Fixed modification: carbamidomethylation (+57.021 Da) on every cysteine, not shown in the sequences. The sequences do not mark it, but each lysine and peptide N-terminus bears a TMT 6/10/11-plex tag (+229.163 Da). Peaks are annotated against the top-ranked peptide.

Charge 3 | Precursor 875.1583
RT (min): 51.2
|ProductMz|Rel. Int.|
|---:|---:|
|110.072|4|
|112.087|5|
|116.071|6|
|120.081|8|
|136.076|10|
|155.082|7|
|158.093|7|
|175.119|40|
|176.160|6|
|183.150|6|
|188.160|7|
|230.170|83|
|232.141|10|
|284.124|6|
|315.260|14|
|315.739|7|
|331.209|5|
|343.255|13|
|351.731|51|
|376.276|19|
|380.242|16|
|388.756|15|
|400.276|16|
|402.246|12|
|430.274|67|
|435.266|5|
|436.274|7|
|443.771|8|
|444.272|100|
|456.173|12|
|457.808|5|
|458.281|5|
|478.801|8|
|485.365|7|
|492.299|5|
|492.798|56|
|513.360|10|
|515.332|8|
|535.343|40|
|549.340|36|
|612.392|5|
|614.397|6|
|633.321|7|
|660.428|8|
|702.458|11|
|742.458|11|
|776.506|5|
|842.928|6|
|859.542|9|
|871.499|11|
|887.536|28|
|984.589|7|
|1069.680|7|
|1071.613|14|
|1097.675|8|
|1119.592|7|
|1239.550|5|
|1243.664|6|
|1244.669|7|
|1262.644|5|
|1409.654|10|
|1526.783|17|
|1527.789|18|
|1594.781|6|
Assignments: y1 = 175.119, y2 = 232.141, y3 = 331.209, y4 = 402.246, y5 = 515.332, y6 = 614.397, y7 = 742.458, y8 = 871.499, y10 = 1071.613, y12 = 1243.664, y15 = 1526.783, b2 = 702.458, b2++ = 351.731, b3++ = 380.242, b4 = 887.536, b4++ = 444.272, b5 = 984.589, b5++ = 492.798, b6 = 1097.675, b6++ = 549.340, y1-NH3 = 158.093, b4-H2O++ = 435.266, a4 = 859.542, a6 = 1069.680, int. PG = 155.082, int. PGE = 284.124, int. PGEGD = 456.173, Imm-R-NH3 = 112.087, intact tag = 230.170, y12 isotope = 1244.669, y15 isotope = 1527.789
ID: KDGQPLPGEGDSLEQVLAVGR
Match confidence: confident, 99%
Mass error: +5.6 ppm; Share of listed intensity explained: 63%; Bond coverage: 15 of 20; Organism: Mus musculus; Measured neutral mass: 2622.453 Da

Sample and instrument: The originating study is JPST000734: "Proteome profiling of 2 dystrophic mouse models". The sample comes from Mus musculus. For digestion, trypsin was used. Note that the data were acquired on Q Exactive with HCD fragmentation.